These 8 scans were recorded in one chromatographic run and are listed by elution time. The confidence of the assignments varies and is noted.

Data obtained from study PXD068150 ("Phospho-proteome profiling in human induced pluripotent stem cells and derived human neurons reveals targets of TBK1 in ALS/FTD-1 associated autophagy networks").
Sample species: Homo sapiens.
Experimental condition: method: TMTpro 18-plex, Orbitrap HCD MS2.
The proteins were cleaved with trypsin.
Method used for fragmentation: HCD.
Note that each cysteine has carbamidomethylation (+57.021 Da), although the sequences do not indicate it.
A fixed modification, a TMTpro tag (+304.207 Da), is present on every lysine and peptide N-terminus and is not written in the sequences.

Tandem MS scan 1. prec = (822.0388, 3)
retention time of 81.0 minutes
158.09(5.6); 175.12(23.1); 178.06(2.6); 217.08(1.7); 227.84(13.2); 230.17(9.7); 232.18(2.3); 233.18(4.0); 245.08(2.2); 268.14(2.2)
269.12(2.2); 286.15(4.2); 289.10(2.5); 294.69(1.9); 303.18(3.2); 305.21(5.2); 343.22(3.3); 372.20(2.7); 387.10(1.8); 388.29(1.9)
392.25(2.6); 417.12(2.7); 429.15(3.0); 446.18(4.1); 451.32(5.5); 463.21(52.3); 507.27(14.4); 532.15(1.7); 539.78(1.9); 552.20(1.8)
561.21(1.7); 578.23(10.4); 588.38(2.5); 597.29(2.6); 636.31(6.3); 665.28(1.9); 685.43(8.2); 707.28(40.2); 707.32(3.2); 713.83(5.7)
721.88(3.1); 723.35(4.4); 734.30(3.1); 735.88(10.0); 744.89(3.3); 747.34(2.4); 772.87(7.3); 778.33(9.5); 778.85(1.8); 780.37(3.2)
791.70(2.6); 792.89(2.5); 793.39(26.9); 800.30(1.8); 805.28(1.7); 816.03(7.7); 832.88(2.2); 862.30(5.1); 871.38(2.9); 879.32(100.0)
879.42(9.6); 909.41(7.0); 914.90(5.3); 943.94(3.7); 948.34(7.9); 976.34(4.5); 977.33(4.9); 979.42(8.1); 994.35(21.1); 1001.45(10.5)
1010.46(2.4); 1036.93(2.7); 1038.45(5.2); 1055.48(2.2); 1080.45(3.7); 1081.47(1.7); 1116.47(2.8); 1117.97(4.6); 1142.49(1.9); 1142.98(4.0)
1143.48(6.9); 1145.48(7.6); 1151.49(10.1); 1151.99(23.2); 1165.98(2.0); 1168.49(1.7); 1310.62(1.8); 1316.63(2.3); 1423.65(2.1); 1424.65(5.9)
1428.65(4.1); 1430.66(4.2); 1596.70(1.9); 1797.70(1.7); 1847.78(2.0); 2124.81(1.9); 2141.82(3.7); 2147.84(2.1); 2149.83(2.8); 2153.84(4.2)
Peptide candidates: {"SDESGEEKN[Deamidated]GDEDCQR": 0.99}
Modified residues: deamidation on N9 | Molecular formula: C84[13C]14H156N24[15N]4O43S | Share of listed intensity explained: 65% | Bond coverage: 14 of 15
Assigned peaks:
y1-NH3 158.09
y1 175.12
ES internal 217.08
DE internal 245.08
y2-NH3 286.15
CQ internal 289.10
y2 303.18
tag ion 305.21
b1 392.25
N[Deamidated]GDE internal 417.12
y3-NH3 446.18
y3 463.21
b2 507.27
y4-NH3 561.21
y4 578.23
b3 636.31
y5 707.28
y9²⁺ 713.83
b4 723.35
b8²⁺ 735.88
b5 780.37
b9²⁺ 793.39
y6-NH3 805.28
p-H2O³⁺ 816.03
y7-NH3 862.30
y12²⁺ 871.38
y7 879.32
b11²⁺ 879.42
b6 909.41
y13²⁺ 914.90
b12²⁺ 943.94
y8-H2O 976.34
y8-NH3 977.33
y14²⁺ 979.42
y8 994.35
b13²⁺ 1001.45
a7 1010.46
y15²⁺ 1036.93
b7 1038.45
b14²⁺ 1081.47

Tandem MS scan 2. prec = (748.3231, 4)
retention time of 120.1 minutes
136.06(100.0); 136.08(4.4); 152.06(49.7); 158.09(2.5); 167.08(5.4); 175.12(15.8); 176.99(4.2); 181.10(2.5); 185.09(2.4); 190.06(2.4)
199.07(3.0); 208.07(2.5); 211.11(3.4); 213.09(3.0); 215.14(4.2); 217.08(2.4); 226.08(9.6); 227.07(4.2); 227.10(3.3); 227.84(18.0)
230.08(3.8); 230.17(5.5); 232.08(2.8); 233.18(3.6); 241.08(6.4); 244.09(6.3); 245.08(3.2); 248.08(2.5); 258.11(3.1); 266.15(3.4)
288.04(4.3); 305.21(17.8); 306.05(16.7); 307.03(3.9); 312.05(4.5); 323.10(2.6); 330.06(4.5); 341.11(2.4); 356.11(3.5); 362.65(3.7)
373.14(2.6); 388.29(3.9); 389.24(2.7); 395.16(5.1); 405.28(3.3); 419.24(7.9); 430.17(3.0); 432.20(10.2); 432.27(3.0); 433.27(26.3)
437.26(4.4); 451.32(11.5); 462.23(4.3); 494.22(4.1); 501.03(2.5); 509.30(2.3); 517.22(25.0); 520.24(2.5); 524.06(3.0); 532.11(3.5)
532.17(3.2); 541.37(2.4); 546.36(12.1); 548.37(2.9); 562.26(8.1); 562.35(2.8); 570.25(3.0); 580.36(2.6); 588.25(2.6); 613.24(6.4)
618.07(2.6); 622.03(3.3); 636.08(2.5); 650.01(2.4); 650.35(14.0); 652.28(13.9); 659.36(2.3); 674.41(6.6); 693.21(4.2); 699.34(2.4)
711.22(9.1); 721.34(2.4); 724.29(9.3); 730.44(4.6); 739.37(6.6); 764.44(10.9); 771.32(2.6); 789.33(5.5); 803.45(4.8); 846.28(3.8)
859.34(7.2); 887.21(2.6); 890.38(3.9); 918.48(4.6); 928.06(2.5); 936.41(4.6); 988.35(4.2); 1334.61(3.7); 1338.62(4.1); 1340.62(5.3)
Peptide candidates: {"QLQEDQEN[Deamidated]NLQDNQTS[Phospho]NSSPCR": 0.20, "QLQEDQENN[Deamidated]LQDNQTS[Phospho]NSSPCR": 0.20, "QLQEDQENNLQDN[Deamidated]QTS[Phospho]NSSPCR": 0.15, "QLQEDQENNLQDNQTSNSS[Phospho]PCR via the M+1 peak": 0.05}
Assigned peaks for the first candidate:
y1-NH3 158.09
y1 175.12
tag ion 305.21
a1 405.28
y3 432.20
b1 433.27
b2 546.36
y5-H2O 588.25
b3 674.41
y7-H3PO4 789.33
b4 803.45
y8-H3PO4 890.38
b5 918.48
y8 988.35

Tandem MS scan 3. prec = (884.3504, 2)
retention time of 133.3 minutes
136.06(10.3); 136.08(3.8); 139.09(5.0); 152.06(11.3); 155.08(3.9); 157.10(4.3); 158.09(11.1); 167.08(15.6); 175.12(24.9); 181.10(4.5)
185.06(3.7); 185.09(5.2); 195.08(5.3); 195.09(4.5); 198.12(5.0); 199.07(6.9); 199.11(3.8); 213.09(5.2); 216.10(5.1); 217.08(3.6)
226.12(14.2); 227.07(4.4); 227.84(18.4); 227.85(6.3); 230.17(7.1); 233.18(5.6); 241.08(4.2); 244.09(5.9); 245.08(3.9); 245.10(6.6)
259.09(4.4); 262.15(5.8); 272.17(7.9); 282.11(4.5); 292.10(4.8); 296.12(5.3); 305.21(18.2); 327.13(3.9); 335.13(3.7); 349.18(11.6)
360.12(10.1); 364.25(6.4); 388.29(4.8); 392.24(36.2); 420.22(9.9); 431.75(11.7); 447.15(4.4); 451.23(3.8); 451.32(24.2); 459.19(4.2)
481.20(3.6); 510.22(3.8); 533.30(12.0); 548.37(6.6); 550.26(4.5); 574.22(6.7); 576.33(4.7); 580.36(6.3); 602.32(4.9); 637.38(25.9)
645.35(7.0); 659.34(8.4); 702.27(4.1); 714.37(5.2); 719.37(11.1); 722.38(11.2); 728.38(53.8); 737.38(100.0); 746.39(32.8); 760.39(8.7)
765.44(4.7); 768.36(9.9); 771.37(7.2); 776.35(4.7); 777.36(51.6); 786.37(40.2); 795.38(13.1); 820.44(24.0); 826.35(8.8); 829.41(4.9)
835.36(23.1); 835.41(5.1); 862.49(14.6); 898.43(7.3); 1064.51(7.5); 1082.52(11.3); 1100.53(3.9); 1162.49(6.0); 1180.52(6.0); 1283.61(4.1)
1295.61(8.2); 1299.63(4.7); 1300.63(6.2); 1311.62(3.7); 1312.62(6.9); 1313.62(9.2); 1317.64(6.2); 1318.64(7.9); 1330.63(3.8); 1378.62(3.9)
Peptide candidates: {"SPSS[Phospho]S[Phospho]TGS[Phospho]IASSR": 0.90}
Modified residues: phosphorylation on S4, phosphorylation on S5 and phosphorylation on S8 | Molecular formula: C55[13C]7H110N17[15N]2O34P3 | Share of listed intensity explained: 18% | Bond coverage: 7 of 12
Assigned peaks:
y1-NH3 158.09
y1 175.12
y2 262.15
tag ion 305.21
y3 349.18
a1 364.25
b1 392.24
y4 420.22
y5 533.30
b3 576.33
y6-H3PO4 602.32
b4-H3PO4 645.35
y7-H3PO4 659.34
y8-H3PO4 760.39
p-H3PO4²⁺ 835.36

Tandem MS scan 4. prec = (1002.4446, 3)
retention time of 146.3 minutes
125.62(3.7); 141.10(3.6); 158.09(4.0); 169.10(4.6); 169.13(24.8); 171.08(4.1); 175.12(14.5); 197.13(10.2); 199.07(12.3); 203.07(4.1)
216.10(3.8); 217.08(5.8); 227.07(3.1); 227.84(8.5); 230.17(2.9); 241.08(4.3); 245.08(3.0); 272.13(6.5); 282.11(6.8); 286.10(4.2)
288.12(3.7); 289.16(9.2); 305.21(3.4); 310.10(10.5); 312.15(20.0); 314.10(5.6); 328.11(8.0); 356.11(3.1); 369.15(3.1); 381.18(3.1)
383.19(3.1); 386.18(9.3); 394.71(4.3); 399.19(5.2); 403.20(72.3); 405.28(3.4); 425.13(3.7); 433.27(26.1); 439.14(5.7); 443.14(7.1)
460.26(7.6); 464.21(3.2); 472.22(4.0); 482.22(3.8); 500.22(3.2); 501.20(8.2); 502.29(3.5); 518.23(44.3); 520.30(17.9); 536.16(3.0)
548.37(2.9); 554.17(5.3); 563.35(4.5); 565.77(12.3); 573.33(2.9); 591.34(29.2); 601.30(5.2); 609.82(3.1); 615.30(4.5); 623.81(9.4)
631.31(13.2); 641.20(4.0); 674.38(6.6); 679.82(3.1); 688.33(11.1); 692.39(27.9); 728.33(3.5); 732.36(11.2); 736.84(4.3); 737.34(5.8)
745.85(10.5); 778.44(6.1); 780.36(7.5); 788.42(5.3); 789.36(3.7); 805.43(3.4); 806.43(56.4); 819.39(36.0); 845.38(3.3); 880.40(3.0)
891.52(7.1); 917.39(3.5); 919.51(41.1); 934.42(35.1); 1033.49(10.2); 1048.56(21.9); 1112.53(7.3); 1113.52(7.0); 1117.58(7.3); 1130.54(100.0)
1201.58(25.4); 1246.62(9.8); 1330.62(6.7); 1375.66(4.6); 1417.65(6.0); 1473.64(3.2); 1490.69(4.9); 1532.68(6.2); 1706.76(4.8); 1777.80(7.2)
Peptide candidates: {"QSATNLES[Phospho]EEDSEAPVDSTLN[Deamidated]NNR": 0.90}
Modified residues: phosphorylation on S8 and deamidation on N21 | Molecular formula: C111[13C]7H191N32[15N]2O55P | Share of listed intensity explained: 81% | Bond coverage: 21 of 23
Assigned peaks:
AP-CO internal 141.10
y1-NH3 158.09
AP internal 169.10
PV-CO internal 169.13
y1 175.12
PV internal 197.13
SE-H2O internal 199.07
DS internal 203.07
TN internal 216.10
SE internal 217.08
ED-H2O internal 227.07
ED internal 245.08
y2-NH3 272.13
SEA internal 288.12
y2 289.16
tag ion 305.21
PVD internal 312.15
APVD internal 383.19
y3-NH3 386.18
PVDS internal 399.19
y3 403.20
a1 405.28
b1 433.27
y4-H2O 500.22
y4-NH3 501.20
b2-H2O 502.29
y4 518.23
b2 520.30
a3 563.35
y10²⁺ 565.77
b3-H2O 573.33
b3 591.34
y5 631.31
b4-H2O 674.38
b4 692.39
y6 732.36
a5 778.44
b5-H2O 788.42
b5 806.43
y7 819.39
a6 891.52
y8-NH3 917.39
b6 919.51
y8 934.42
y9 1033.49
b7 1048.56
y10-H2O 1112.53
y10-NH3 1113.52
b8-H3PO4 1117.58
y10 1130.54
y11 1201.58
b9-H3PO4 1246.62
y12 1330.62
b10-H3PO4 1375.66
y13 1417.65
b10 1473.64
b11-H3PO4 1490.69
y14 1532.68
b13-H3PO4 1706.76
b14-H3PO4 1777.80

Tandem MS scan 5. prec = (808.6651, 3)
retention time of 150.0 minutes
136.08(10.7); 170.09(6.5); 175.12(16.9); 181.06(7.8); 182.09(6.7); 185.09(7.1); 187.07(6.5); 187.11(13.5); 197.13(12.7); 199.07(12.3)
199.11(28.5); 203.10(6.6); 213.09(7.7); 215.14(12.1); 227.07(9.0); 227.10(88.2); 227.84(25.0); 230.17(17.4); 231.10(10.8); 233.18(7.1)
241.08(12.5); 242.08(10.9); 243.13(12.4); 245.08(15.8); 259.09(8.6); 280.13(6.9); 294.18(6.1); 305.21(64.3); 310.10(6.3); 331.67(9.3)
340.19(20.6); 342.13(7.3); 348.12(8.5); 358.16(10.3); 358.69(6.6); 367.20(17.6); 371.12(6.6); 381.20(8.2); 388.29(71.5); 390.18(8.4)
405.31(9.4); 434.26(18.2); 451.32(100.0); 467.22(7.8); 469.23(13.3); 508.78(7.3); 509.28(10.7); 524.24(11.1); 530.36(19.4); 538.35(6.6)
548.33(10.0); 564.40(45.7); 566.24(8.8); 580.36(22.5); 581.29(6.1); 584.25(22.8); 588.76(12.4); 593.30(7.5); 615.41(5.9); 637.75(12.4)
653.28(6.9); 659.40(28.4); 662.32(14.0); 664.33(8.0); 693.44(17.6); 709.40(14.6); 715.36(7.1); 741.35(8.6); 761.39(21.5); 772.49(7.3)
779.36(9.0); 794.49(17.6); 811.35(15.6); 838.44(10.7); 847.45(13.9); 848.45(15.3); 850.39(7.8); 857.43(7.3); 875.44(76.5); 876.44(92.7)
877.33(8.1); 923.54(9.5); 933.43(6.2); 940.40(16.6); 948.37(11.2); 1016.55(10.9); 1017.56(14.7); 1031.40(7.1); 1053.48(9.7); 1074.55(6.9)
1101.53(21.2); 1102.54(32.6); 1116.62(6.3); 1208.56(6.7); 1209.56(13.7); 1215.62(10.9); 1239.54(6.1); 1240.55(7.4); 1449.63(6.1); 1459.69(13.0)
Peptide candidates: {"CQS[Phospho]VS[Phospho]SAGELETENYER via the M+1 peak": 0.45, "CQS[Phospho]VSS[Phospho]AGELETENYER via the M+1 peak": 0.45}
Assigned peaks for the first candidate:
Y immonium 136.08
y1 175.12
tag ion 305.21
y3 467.22
b2 593.30
b3-H3PO4 662.32
b4-H3PO4 761.39
y6 811.35
y7 940.40
y8 1053.48
y10 1239.54
y10 13C 1240.55

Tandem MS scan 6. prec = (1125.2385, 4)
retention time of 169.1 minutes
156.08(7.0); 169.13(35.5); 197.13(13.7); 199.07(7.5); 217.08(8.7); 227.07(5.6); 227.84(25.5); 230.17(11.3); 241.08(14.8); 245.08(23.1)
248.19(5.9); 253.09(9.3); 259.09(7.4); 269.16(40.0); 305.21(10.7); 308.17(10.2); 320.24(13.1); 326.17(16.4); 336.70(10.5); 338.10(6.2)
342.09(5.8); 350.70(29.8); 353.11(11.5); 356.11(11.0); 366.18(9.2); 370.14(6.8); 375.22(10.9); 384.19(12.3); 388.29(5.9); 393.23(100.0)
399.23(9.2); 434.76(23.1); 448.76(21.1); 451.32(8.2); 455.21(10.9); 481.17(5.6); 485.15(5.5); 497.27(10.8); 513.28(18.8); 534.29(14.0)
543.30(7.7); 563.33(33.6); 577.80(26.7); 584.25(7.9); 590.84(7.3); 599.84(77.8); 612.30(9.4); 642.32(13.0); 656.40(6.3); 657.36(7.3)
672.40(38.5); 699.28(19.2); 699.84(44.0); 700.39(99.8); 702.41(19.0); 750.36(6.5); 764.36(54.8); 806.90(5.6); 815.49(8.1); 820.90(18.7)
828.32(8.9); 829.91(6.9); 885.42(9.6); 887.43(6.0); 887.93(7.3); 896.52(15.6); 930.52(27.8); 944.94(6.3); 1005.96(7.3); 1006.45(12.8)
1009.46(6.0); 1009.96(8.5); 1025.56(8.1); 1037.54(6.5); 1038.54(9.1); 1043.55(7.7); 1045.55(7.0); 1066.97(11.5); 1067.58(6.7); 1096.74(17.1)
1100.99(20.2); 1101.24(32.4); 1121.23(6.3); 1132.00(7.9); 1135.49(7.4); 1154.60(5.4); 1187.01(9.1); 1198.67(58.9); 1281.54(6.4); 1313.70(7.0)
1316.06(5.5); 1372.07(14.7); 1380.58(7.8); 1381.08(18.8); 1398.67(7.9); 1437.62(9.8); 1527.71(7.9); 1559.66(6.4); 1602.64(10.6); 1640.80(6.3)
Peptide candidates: {"PHDFENGEY[Phospho]WPRSPYYNVSDEISFHCYDGYTLR": 0.35}
Assigned peaks:
tag ion 305.21
y4-H2O 534.29
y9-NH3²⁺ 584.25
y7 887.43

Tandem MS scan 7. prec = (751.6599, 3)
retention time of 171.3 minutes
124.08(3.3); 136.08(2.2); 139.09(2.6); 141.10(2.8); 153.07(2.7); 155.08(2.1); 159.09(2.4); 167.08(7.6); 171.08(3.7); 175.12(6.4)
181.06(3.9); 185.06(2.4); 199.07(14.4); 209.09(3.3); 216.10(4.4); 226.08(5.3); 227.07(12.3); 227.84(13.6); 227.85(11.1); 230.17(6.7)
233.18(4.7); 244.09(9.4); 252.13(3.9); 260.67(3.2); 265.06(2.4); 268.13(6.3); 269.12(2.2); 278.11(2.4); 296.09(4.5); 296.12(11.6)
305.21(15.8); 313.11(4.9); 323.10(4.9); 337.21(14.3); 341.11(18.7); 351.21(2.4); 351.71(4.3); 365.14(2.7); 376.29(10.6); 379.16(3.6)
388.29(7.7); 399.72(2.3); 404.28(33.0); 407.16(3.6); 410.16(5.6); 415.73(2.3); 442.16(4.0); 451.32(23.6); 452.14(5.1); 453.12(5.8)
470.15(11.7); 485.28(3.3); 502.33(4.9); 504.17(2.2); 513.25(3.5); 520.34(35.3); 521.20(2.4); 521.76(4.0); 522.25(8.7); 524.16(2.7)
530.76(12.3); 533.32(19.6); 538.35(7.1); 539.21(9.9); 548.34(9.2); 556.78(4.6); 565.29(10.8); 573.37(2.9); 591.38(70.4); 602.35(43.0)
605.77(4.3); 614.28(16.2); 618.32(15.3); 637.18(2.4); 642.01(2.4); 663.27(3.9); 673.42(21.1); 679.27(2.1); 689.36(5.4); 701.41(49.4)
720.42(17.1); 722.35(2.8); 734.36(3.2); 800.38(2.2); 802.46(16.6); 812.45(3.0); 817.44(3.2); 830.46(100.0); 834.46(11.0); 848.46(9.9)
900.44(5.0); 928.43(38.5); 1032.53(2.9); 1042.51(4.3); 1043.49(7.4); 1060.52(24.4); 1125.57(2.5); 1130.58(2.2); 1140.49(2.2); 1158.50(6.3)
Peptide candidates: {"VES[Phospho]VEPS[Phospho]ENEAS[Phospho]K": 0.99}
Modified residues: phosphorylation on S3, phosphorylation on S7 and phosphorylation on S12 | Molecular formula: C73[13C]14H146N17[15N]4O41P3 | Share of listed intensity explained: 55% | Bond coverage: 6 of 12
Assigned peaks:
EN-CO internal 216.10
EN-H2O internal 226.08
EN internal 244.09
y2-H3PO4²⁺ 260.67
PS[Phospho] internal 265.06
tag ion 305.21
a1 376.29
b1 404.28
y1 451.32
y2-H3PO4 520.34
b2 533.32
y3-H3PO4 591.38
b3-H3PO4 602.35
y8-H3PO4²⁺ 614.28
y2 618.32
PS[Phospho]ENE internal 637.18
y8²⁺ 663.27
y3 689.36
b4-H3PO4 701.41
y4-H3PO4 720.42
y4-H2O 800.38
b5-H3PO4 830.46
y5-H3PO4 834.46
a5 900.44
b5 928.43

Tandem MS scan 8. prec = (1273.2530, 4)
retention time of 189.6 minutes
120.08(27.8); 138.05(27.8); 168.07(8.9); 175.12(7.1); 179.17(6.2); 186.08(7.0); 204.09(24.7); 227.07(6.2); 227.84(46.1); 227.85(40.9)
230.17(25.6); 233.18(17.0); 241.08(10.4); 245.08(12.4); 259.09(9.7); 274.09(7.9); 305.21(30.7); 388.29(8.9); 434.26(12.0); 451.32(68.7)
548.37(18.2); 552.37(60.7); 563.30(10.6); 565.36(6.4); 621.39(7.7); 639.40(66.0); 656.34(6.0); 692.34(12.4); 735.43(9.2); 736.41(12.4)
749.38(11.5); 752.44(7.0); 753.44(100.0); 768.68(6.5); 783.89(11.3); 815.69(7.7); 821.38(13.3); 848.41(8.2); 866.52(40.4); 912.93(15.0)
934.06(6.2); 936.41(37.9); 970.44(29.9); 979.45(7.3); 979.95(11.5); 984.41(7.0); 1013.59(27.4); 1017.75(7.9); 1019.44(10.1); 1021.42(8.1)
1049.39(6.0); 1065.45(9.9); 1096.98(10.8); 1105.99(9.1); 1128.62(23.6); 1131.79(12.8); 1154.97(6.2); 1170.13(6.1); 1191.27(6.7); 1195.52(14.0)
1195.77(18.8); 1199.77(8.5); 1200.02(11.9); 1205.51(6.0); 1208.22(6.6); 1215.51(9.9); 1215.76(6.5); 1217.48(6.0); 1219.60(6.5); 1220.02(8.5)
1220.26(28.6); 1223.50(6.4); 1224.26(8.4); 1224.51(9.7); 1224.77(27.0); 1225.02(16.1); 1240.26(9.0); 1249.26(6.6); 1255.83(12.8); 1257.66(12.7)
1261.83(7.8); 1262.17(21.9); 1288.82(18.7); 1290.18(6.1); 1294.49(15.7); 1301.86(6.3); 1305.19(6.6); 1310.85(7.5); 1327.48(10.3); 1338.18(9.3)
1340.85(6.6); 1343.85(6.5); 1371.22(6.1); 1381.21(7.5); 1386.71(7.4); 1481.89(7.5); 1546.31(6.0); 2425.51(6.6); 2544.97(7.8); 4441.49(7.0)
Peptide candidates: {"EEEEDEKS[Phospho]EEDSS[Phospho]DHDENEDEFS[Phospho]DEEDFLNSTK": 0.65, "EEEEDEKS[Phospho]EEDS[Phospho]SDHDENEDEFS[Phospho]DEEDFLNSTK": 0.30}
Assigned peaks for the first candidate:
F immonium 120.08
ED-H2O internal 227.07
EE-H2O internal 241.08
ED internal 245.08
EE internal 259.09
tag ion 305.21
b1 434.26
y1 451.32
y2 552.37
b2 563.30
y3-H2O 621.39
y3 639.40
b3 692.34
y4-H2O 735.43
y4-NH3 736.41
b7²⁺ 749.38
y4 753.44
b8-H3PO4²⁺ 783.89
b4 821.38
b9-H3PO4²⁺ 848.41
y5 866.52
b10-H3PO4²⁺ 912.93
b5 936.41
b11-H3PO4²⁺ 970.44
y6 1013.59
b11²⁺ 1019.44
b20³⁺ 1049.39
b6 1065.45
y7 1128.62
b14-H3PO4²⁺ 1154.97
b15-H3PO4²⁺ 1223.50
y18-H3PO4²⁺ 1225.02
y8 1257.66
y9 1386.71